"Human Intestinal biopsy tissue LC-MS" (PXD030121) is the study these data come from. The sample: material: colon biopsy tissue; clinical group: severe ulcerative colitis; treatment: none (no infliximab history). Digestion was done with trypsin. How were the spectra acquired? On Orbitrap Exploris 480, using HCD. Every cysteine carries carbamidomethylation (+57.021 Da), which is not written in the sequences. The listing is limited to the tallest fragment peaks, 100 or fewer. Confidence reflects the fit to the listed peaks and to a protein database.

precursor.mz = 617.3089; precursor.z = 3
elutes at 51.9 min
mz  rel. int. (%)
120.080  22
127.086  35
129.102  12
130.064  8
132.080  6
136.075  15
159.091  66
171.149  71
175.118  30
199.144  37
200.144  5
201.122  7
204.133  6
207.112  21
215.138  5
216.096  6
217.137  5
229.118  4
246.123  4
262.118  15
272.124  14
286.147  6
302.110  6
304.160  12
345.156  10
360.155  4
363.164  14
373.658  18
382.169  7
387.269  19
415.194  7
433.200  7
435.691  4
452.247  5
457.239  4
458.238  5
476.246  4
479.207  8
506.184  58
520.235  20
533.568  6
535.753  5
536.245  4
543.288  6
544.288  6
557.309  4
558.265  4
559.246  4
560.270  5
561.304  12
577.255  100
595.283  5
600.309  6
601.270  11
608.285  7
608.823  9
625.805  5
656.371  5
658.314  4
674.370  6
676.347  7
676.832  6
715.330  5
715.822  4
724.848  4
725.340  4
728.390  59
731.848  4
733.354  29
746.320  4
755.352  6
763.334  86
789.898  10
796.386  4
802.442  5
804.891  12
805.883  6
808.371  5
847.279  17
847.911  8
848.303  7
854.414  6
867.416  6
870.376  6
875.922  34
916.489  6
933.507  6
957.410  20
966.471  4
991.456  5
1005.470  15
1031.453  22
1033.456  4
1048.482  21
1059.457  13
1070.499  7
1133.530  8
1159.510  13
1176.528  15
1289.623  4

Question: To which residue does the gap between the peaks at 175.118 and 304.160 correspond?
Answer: Observed difference: 129.042. Matching residue: glutamate (E). Residue mass: 129.043.

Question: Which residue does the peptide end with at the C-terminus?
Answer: R (arginine).

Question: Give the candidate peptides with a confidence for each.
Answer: VVFNTLQGGK(+43.01)WGSEER (probable)

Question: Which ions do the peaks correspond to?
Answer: 577.26 y5, 763.33 y6, 171.15 a2, 159.09 W immonium, 199.14 b2, 875.92 y15^2+, 175.12 y1, 1031.45 y9-NH3, 120.08 F immonium, 1048.48 y9, 520.24 y4, 373.66 y6-NH3^2+, 1176.53 y10, 262.12 internal FN, 363.16 internal FNT, 1159.51 y10-NH3, 561.30 b5, 304.16 y2, 345.16 internal FNT-H2O, 415.19 y3-H2O, 382.17 y6^2+, 433.20 y3, 867.42 y15-NH3^2+, 544.29 b10^2+, 216.10 internal NT, 543.29 b5-H2O, 286.15 y2-H2O, 916.49 b9, 991.46 y8, 200.14 b2 13C, 656.37 b6-H2O, 802.44 b7, 215.14 internal TL, 746.32 y6-NH3, 559.25 y5-H2O, 1289.62 y11, 457.24 internal NTLQ, 476.25 internal FNTL

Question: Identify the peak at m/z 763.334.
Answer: m/z 763.334, ion y6, the last 6 residues (WGSEER), charge 1+.

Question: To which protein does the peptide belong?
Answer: Galectin-4 (LGALS4, P56470), residues 74 to 89.

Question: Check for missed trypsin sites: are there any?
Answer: No site was missed.

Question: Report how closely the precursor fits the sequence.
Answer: Expected m/z 617.3112; deviation -3.8 ppm.